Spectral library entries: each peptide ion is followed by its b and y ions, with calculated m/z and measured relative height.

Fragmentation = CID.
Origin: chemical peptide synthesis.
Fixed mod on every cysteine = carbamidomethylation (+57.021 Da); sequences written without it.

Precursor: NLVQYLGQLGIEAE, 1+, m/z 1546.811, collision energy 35
1. 618.32, 2 b5
2. 631.33, 2 y6
3. 731.41, 10 b6
4. 759.39, 6 y7
5. 788.43, 6 b7
6. 816.41, 16 y8
7. 916.49, 21 b8
8. 929.49, 12 y9
9. 1029.57, 88 b9
10. 1086.59, 51 b10
11. 1092.56, 16 y10
12. 1199.68, 100 b11
13. 1220.62, 17 y11
14. 1319.68, 11 y12
15. 1328.72, 75 b12
16. 1399.76, 85 b13
17. 1432.77, 5 y13

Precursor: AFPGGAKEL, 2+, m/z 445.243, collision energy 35
1. 132.10, 2 y1
2. 219.11, 9 b2
3. 336.19, 100 y7²⁺
4. 379.70, 8 b8²⁺
5. 389.24, 2 y3
6. 409.72, 4 y8²⁺
7. 430.21, 2 b5
8. 574.32, 2 y6
9. 629.34, 2 b7
10. 671.37, 28 y7
11. 758.38, 11 b8

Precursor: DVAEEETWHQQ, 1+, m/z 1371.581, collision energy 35
1. 412.19, 12 y3
2. 598.27, 9 y4
3. 673.27, 2 b6
4. 699.32, 11 y5
5. 774.32, 6 b7
6. 828.36, 7 y6
7. 957.41, 9 y7
8. 960.39, 10 b8
9. 1086.45, 5 y8
10. 1097.45, 66 b9
11. 1157.49, 10 y9
12. 1225.51, 100 b10
13. 1256.55, 21 y10

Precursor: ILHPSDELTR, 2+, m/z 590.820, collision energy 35
1. 227.18, 1 b2
2. 364.23, 50 b3
3. 389.25, 3 y3
4. 409.21, 4 y7²⁺
5. 477.74, 100 y8²⁺
6. 518.29, 6 y4
7. 534.28, 6 y9²⁺
8. 548.32, 2 b5
9. 663.35, 3 b6
10. 720.35, 5 y6
11. 792.39, 1 b7
12. 817.41, 88 y7
13. 954.46, 7 y8
14. 1006.52, 2 b9

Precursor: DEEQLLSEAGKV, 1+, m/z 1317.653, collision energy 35
1. 374.24, 7 y4
2. 502.18, 15 b4
3. 503.28, 14 y5
4. 590.31, 73 y6
5. 615.26, 49 b5
6. 703.40, 44 y7
7. 728.35, 50 b6
8. 815.38, 22 b7
9. 816.48, 32 y8
10. 944.54, 54 y9
11. 1015.46, 56 b9
12. 1072.48, 25 b10
13. 1073.58, 54 y10
14. 1200.57, 25 b11
15. 1202.63, 100 y11

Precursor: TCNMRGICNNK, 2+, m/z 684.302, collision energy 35
1. 261.16, 14 y2
2. 262.09, 18 b2
3. 375.20, 18 y3
4. 376.13, 7 b3
5. 496.74, 4 y8²⁺
6. 507.17, 4 b4
7. 535.23, 46 y4
8. 553.76, 29 y9²⁺
9. 611.25, 36 b10²⁺
10. 633.78, 29 y10²⁺
11. 648.31, 29 y5
12. 663.27, 50 b5
13. 705.33, 21 y6
14. 720.29, 7 b6
15. 833.38, 100 b7
16. 861.44, 14 y7
17. 992.48, 7 y8
18. 993.41, 43 b8
19. 1106.52, 14 y9
20. 1107.45, 54 b9
21. 1221.49, 36 b10

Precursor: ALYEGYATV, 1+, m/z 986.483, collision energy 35
1. 348.19, 1 b3
2. 477.23, 4 b4
3. 510.26, 4 y5
4. 534.26, 7 b5
5. 639.30, 21 y6
6. 697.32, 52 b6
7. 768.36, 97 b7
8. 802.36, 20 y7
9. 869.40, 100 b8

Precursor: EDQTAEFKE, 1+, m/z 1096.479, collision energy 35
1. 373.14, 2 b3
2. 423.22, 33 y3
3. 474.18, 7 b4
4. 545.22, 20 b5
5. 552.27, 19 y4
6. 623.30, 19 y5
7. 674.26, 39 b6
8. 724.35, 23 y6
9. 821.33, 68 b7
10. 852.41, 100 y7
11. 949.43, 65 b8
12. 967.44, 50 y8

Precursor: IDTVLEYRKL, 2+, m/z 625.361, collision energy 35
1. 229.12, 7 b2
2. 260.20, 3 y2
3. 330.17, 13 b3
4. 354.71, 1 y5²⁺
5. 411.25, 22 y6²⁺
6. 416.30, 9 y3
7. 429.23, 14 b4
8. 460.78, 5 y7²⁺
9. 495.77, 10 b8²⁺
10. 511.31, 100 y8²⁺
11. 542.32, 13 b5
12. 559.81, 17 b9²⁺
13. 568.82, 88 y9²⁺
14. 579.36, 48 y4
15. 671.36, 8 b6
16. 708.40, 52 y5
17. 821.49, 81 y6
18. 834.42, 5 b7
19. 920.56, 14 y7
20. 990.53, 14 b8
21. 1021.60, 10 y8
22. 1118.62, 2 b9
23. 1136.63, 4 y9

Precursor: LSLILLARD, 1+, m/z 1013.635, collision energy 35
1. 314.21, 4 b3
2. 361.18, 2 y3
3. 427.29, 13 b4
4. 474.27, 3 y4
5. 540.38, 11 b5
6. 587.35, 2 y5
7. 653.46, 6 b6
8. 700.44, 3 y6
9. 724.50, 5 b7
10. 813.52, 6 y7
11. 880.60, 100 b8
12. 900.55, 5 y8

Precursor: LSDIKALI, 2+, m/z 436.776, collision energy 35
1. 132.10, 9 y1
2. 201.12, 39 b2
3. 245.19, 2 y2
4. 316.22, 12 y3
5. 336.72, 3 y6²⁺
6. 371.23, 9 b7²⁺
7. 380.23, 3 y7²⁺
8. 429.23, 8 b4
9. 444.32, 13 y4
10. 557.40, 17 y5
11. 628.37, 6 b6
12. 672.43, 100 y6
13. 741.45, 56 b7
14. 759.46, 31 y7